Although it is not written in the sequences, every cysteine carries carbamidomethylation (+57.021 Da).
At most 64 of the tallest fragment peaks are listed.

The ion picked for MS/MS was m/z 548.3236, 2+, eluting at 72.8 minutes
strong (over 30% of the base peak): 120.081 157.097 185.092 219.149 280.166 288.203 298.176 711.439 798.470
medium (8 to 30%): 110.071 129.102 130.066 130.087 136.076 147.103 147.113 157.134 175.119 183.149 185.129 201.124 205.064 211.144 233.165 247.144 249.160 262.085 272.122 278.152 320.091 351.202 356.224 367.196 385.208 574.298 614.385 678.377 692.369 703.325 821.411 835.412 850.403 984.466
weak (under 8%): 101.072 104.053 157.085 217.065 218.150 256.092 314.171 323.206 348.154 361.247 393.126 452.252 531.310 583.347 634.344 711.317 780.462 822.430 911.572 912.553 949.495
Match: SPLSPPGVTIK (confidence 99%)
Elemental formula: C50H86N12O15
Error: -0.8 ppm
Intensity explained: 42%
Species: Chlamydomonas reinhardtii
Ions assigned: 129.102 -> y_1-H2O, 130.087 -> y_1-NH3, 147.113 -> y_1, 157.097 -> a_2, 185.092 -> b_2, 280.166 -> b_3-H2O, 298.176 -> b_3, 351.202 -> int. PPGV, 356.224 -> y_7^2, 361.247 -> y_3, 367.196 -> b_4-H2O, 385.208 -> b_4, 452.252 -> int. PPGVT, 614.385 -> y_6, 711.439 -> y_7, 780.462 -> y_8-H2O, 798.470 -> y_8
Likely co-fragmented peptide: M[Oxidation]GDVFAEIAK (2+, m/z 548.77): 205.064 -> b_2, 218.150 -> y_2, 320.091 -> b_3, 531.310 -> y_5, 678.377 -> y_6, 949.495 -> y_9

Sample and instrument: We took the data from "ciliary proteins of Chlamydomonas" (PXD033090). Taxon: Chlamydomonas reinhardtii. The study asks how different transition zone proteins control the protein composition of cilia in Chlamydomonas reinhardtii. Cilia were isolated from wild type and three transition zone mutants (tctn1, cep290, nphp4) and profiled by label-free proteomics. Conditions of this sample: strain: 21gr (CC-1690, mt+); genotype: wild type; material: cilia. Digestion of the proteins employed trypsin. Mass spectrometer: Q Exactive HF. Fragmentation method: HCD.